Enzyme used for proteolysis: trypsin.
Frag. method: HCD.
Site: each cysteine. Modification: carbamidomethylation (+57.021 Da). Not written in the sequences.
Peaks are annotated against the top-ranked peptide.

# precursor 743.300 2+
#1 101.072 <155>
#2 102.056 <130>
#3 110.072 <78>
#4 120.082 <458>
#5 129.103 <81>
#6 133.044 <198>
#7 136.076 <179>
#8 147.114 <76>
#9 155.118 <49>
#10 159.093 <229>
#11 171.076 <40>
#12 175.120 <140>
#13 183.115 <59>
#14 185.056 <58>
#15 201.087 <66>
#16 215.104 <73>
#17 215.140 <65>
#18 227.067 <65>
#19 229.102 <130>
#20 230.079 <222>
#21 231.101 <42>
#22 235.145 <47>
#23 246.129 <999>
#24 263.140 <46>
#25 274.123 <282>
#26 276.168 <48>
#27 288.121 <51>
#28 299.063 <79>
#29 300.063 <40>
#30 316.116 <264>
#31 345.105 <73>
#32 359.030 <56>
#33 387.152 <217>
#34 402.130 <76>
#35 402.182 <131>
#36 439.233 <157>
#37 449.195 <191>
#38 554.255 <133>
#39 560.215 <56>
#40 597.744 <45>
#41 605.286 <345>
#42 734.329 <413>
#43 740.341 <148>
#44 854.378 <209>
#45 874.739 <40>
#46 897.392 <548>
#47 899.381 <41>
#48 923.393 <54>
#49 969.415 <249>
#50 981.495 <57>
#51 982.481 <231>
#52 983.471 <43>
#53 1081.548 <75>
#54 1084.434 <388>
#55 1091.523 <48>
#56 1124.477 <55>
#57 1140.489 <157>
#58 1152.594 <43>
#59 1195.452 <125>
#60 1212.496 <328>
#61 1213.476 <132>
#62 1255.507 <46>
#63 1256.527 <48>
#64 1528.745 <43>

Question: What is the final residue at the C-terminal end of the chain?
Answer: Arginine (R).

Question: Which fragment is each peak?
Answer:
101.072	Imm-Q
133.044	a1
136.076	Imm-Y
159.093	Imm-W
175.120	y1
230.079	int(N(deam)N)
246.129	a2
274.123	b2
276.168	y2
345.105	int(DN(deam)N)
402.182	b3
439.233	y3
554.255	y4
597.744	y9-H2O(2+)
740.341	y5
854.378	y6
969.415	y7
1084.434	y8
1212.496	y9

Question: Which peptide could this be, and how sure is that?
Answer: CLQDN(deam)NWDYTR (85%)